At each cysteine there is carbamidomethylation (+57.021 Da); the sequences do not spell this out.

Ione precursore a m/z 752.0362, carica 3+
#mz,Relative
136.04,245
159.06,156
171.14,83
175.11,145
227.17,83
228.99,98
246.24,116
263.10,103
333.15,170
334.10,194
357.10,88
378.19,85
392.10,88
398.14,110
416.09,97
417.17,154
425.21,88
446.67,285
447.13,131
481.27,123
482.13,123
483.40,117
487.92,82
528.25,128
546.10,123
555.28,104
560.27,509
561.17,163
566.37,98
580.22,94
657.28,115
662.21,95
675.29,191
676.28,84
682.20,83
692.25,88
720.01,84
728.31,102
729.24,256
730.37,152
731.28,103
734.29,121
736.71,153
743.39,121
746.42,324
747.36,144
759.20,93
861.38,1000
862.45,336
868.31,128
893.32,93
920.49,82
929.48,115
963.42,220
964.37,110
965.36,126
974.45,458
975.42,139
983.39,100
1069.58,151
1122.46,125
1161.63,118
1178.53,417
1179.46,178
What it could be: {"M[Oxidation]WNPIAYALGFIDADNISAR": 0.99}
Mods: oxidation on M1
Chemical formula: C102H152N26O30S
Matched intensity: 56%
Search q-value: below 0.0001
Source protein: 9,9'-di-cis-zeta-carotene desaturase (Tery_3954, Q10XP3)
Residues: 174-193
Labelled peaks:
y8: 861.38
y5: 560.27
y9: 974.45
y11: 1178.53
y8 isotope: 862.45
y7: 746.42
b6: 729.24
Y immonium: 136.04
b8: 963.42
b2: 334.10
y6: 675.29
y11 isotope: 1179.46
y3: 333.15
W immonium: 159.06
b6 isotope: 730.37
y1: 175.11
y7 isotope: 747.36
y9 isotope: 975.42
y2: 246.24
y6-H2O: 657.28
b8 isotope: 964.37
y7-H2O: 728.31
y6 isotope: 676.28
y9²⁺: 487.92

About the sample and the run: Origin (species): Trichodesmium erythraeum IMS101. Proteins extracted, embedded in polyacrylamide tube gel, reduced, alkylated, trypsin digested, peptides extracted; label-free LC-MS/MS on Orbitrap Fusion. Sample conditions: strain: IMS101. Protease used: trypsin. Which instrument? Orbitrap Fusion. Expect fragment mass errors of up to 0.5 m/z.